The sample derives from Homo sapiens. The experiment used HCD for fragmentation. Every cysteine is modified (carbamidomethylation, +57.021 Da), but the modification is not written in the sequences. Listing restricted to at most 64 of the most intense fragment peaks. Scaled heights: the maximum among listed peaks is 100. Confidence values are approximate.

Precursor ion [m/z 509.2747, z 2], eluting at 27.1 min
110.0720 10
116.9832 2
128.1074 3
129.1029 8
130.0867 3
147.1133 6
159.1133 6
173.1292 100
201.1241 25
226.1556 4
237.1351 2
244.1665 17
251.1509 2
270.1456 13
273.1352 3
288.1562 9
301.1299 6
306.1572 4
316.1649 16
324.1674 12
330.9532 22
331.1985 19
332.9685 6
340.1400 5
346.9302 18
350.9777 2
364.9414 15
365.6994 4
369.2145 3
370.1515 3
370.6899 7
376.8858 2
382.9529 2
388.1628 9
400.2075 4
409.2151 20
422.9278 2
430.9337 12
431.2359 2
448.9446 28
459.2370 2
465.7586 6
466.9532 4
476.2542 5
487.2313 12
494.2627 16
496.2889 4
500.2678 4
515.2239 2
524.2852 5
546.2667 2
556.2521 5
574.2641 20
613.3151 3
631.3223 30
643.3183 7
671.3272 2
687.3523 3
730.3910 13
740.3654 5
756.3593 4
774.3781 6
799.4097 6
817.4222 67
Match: SLSVHYSPK, high
Modified residues: none; Monoisotopic mass: 1016.5291 Da; Precursor mass error: +5.6 ppm; Bond coverage: 8 of 8; Organism: Homo sapiens; Neutral mass: 1016.535 Da; Order not shown by the fragments: none
What each peak is:
* 173.1292 = a2
* 817.4222 = y7
* 631.3223 = y5
* 201.1241 = b2
* 409.2151 = y7 2+
* 331.1985 = y3
* 244.1665 = y2
* 494.2627 = y4
* 316.1649 = y5 2+
* 730.3910 = y6
* 270.1456 = b3-H2O
* 324.1674 = internal SVH
* 487.2313 = internal SVHY
* 110.0720 = imm H
* 388.1628 = internal HYS
* 288.1562 = b3
* 129.1029 = y1-H2O
* 147.1133 = y1
* 774.3781 = b7
* 301.1299 = internal HY
* 465.7586 = y8 2+
* 799.4097 = y7-H2O
* 524.2852 = b5
* 476.2542 = y4-H2O
* 400.2075 = y7-H2O 2+
* 226.1556 = y2-H2O
* 500.2678 = prec-H2O 2+
* 306.1572 = internal SVH-H2O
* 365.6994 = y6 2+
* 496.2889 = a5
* 613.3151 = y5-H2O
* 370.1515 = internal HYS-H2O
* 130.0867 = y1-NH3
* 687.3523 = b6
* 273.1352 = internal HY-CO
* 369.2145 = b4-H2O
* 237.1351 = internal VH